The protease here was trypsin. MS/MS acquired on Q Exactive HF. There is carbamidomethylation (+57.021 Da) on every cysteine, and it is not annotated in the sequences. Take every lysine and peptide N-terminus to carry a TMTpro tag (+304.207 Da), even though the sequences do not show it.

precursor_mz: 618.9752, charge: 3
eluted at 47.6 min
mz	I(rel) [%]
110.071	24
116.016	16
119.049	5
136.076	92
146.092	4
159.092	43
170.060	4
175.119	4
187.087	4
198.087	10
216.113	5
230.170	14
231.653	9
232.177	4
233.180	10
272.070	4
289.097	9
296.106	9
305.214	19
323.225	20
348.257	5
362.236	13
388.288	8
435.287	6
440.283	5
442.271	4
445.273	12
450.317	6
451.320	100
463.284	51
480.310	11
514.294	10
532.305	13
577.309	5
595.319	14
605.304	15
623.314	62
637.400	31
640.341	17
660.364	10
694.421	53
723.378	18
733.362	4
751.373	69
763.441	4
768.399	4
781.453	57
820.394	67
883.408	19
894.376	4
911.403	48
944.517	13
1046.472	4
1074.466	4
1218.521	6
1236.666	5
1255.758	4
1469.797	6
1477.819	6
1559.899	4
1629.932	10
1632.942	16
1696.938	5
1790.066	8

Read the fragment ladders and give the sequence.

Precursor m/z 618.9752, charge 3+, neutral mass 1853.904 Da.

The y-ion series, read from the C-terminus, with a start of 19.018 (water plus a proton):
y1 451.320: +432.302 = K(+304.21)
y2 637.400: +186.080 = W
y3 694.421: +57.021 = G
y4 781.453: +87.032 = S
y5 944.517: +163.064 = Y
The last y ion falls 910.39 short of MH+, which corresponds to an open gap

With a proton (1.007) as the starting point, the b ladder from the N-terminus reads:
b1 362.236: +361.229 = G with the terminal +304.21
b2 463.284: +101.048 = T
b3 623.314: +160.030 = C(+57.02)
b4 751.373: +128.059 = Q
b5 911.403: +160.030 = C(+57.02)
b6 1074.466: +163.063 = Y
b8 1218.521: +144.055 = a gap (could be G + S, in either order)
Last b ion to whole peptide (MH+, less water): 618.38 = a gap (could be K(+304.21) + W, in either order)

Result: GTCQCYSGWK, 1853.905 Da (calculated).

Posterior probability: 99%
Peak labels: y1 451.320, imm(Y) 136.076, b4 751.373, b3 623.314, y4 781.453, y3 694.421, b2 463.284, b5 911.403, imm(W) 159.092, y2 637.400, a5 883.408, whole tag 305.214, a4 723.378, b3-H2O 605.304, a3 595.319, b1 362.236, y5 944.517, b2-H2O 445.273, int CQ 289.097, a2 435.287, b8 1218.521, a6 1046.472, b5-NH3 894.376, b6 1074.466, y4-H2O 763.441, b4-H2O 733.362